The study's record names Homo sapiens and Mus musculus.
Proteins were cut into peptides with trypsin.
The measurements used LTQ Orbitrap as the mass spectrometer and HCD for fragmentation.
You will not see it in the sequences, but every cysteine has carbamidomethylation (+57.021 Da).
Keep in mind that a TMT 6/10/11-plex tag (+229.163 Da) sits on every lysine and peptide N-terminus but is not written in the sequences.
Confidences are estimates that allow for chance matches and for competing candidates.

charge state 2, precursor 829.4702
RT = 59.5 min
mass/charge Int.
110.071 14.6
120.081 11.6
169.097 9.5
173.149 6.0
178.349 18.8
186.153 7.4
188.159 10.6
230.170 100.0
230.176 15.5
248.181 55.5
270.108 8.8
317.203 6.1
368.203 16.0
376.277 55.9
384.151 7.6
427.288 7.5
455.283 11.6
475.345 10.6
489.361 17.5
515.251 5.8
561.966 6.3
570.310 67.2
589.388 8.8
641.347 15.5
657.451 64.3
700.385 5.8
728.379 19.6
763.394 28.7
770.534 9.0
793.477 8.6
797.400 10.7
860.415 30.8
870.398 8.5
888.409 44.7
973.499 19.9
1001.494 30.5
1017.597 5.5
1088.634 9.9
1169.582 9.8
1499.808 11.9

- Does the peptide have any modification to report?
  Negative.

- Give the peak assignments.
  376.277  y1 +K
489.361  y2 +L
657.451  y4 +PA
770.534  y5 +L
1017.597  y7 +SC
1088.634  y8 +A
455.283  b2 +PQ
570.310  b3 +D
641.347  b4 +A
728.379  b5 +S
888.409  b6 +C
1001.494  b7 +L
1169.582  b9 +PA
870.398  b6-H2O
427.288  a2
700.385  a5
860.415  a6
973.499  a7
169.097  internal PA
230.170  whole tag

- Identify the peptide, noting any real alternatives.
  PQDASCLPALK
Confidence: confident
Lower-ranked matches: none

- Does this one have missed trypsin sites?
  Count: 0.

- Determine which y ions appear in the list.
  y1, y2, y4, y5, y7 and y8.